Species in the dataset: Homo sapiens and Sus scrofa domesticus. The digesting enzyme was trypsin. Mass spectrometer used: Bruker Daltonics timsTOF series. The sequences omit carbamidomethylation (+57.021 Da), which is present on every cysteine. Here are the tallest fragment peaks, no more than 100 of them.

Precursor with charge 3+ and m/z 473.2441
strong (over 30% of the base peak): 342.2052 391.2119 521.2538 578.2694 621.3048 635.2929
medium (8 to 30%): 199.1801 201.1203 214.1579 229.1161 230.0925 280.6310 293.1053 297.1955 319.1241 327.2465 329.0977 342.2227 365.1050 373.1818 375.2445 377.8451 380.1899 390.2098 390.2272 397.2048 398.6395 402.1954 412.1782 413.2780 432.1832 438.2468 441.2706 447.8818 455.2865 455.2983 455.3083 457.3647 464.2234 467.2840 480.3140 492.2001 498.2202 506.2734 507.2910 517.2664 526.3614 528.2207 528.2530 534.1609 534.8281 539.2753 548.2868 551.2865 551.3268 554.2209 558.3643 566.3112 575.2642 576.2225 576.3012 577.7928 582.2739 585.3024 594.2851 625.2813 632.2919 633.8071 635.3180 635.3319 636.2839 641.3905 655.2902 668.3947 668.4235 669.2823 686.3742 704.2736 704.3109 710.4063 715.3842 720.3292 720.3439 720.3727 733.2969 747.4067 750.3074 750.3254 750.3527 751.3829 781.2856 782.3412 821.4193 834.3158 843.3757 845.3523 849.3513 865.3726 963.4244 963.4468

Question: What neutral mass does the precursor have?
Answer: 1416.710 Da, from (m/z − 1.00728) × 3.

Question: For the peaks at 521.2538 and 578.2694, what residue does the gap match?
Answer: The match is glycine (G): gap 57.0156, residue mass 57.0215.

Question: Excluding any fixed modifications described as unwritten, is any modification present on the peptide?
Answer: Yes. What should be reported: deamidation on N7.

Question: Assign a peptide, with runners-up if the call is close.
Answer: {"IDILVNN[Deamidated]GGMSQR": "98%"}

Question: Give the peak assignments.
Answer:
- y6, 635.2929
- b3, 342.2052
- y5, 578.2694
- y4, 521.2538
- y7, 750.3254
- y3, 390.2098
- b6, 668.3947
- b4, 455.2865
- y7-NH3, 733.2969
- int DILV, 441.2706
- y3-NH3, 373.1818
- y9, 963.4244
- y11^3, 397.2048
- y5-H2O^2, 280.6310
- a2, 201.1203
- b2, 229.1161